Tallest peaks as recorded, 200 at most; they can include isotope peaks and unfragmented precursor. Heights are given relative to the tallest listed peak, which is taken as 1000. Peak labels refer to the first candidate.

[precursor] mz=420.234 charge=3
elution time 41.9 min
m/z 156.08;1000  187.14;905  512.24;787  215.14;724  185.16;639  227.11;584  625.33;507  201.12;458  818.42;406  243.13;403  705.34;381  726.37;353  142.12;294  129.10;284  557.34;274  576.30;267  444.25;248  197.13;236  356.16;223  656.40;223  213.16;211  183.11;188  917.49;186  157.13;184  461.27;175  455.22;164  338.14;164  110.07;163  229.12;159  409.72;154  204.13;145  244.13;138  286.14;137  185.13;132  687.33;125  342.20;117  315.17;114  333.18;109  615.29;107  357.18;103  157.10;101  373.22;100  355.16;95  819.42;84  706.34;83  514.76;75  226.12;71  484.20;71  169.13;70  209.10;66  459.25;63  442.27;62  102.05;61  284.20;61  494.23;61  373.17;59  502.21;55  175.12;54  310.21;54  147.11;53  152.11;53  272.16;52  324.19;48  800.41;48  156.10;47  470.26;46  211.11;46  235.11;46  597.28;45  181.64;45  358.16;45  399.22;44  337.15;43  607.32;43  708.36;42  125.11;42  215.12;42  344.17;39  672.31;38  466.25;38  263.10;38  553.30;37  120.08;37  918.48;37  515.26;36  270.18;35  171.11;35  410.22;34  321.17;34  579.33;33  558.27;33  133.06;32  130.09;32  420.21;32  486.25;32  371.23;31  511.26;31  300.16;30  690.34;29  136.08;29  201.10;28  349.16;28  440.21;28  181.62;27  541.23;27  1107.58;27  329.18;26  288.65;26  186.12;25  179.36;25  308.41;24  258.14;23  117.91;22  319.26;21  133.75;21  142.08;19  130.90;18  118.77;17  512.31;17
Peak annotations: 102.05 -> imm. E | 129.10 -> y1-H2O | 130.09 -> y1-NH3 | 147.11 -> y1 | 185.16 -> a2 | 186.12 -> y2-H2O | 204.13 -> y2 | 213.16 -> b2 | 288.65 -> y5++ | 315.17 -> y3-H2O | 324.19 -> b3-H2O | 333.18 -> y3 | 342.20 -> b3 | 344.17 -> y6-H2O++ | 355.16 -> int EDK-H2O | 358.16 -> int LED | 373.17 -> int EDK | 409.72 -> y7++ | 410.22 -> y7++ iso1 | 459.25 -> y8++ | 461.27 -> y4 | 486.25 -> int LEDK | 502.21 -> int EDKE | 514.76 -> y9-H2O++ | 515.26 -> y9-H2O++ iso1 | 576.30 -> y5 | 687.33 -> y6-H2O | 705.34 -> y6 | 706.34 -> y6 iso1 | 800.41 -> y7-H2O | 818.42 -> y7 | 819.42 -> y7 iso1 | 917.49 -> y8
Best match: VLEVLEDKEGK
Match confidence: 99%
PTMs: none
Intensity explained: 28%
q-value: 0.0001
Precursor neutral mass: 1257.680 Da
Stretches of unproven order: V1-L2

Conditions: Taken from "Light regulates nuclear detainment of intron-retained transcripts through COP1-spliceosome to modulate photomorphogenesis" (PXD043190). Sample from Arabidopsis thaliana. Sample details: genotype: DCS2 overexpression (YFP tag); treatment: immunoprecipitation bait DCS2 (YFP tag). For digestion, trypsin was used. Instrument and fragmentation method: Orbitrap Fusion, HCD.